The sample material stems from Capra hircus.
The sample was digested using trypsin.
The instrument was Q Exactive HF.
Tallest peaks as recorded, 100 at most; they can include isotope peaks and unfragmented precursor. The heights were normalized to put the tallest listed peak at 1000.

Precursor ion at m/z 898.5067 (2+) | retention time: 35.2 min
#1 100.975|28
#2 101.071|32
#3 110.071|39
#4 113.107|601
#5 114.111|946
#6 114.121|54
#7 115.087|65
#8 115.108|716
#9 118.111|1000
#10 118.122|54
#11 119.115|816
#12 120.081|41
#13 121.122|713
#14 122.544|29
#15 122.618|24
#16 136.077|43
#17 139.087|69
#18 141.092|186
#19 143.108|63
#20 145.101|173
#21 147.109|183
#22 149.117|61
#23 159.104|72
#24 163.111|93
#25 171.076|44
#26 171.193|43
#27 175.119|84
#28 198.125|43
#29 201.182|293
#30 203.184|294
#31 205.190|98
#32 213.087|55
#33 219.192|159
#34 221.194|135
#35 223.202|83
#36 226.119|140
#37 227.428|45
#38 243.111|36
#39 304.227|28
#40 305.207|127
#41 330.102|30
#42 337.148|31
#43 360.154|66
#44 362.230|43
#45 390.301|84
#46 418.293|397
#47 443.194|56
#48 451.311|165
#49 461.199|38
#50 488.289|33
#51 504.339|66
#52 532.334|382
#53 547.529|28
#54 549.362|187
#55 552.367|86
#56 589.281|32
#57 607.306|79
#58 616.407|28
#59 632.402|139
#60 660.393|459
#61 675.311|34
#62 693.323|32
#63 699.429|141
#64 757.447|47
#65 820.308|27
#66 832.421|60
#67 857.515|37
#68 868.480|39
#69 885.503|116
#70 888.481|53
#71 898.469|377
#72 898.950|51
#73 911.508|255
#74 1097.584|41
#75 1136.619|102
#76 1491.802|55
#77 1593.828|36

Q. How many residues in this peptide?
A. The peptide is 10 residues long.

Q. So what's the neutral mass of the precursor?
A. Take the m/z, subtract 1.00728, multiply what remains by 2, and you get 1794.999 Da.

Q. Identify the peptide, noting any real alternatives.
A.
1) (+304.21)-LNQPQPDFTK(+304.21) (99%)

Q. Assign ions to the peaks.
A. 101.071 [immonium Q], 113.107 [tag reporter], 114.111 [tag reporter], 114.121 [tag reporter], 115.108 [tag reporter], 118.111 [tag reporter], 118.122 [tag reporter], 119.115 [tag reporter], 121.122 [tag reporter], 360.154 [PDF internal], 390.301 [a1], 418.293 [b1], 451.311 [y1], 461.199 [PDFT internal], 504.339 [a2], 532.334 [b2], 552.367 [y2], 632.402 [a3], 660.393 [b3], 699.429 [y3], 757.447 [b4], 868.480 [b5-NH3], 885.503 [b5], 911.508 [y5], 1097.584 [b7], 1136.619 [y7]

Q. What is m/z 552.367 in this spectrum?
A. Assignment for m/z 552.367: y2, i.e. the last 2 residues (TK), charge 1+.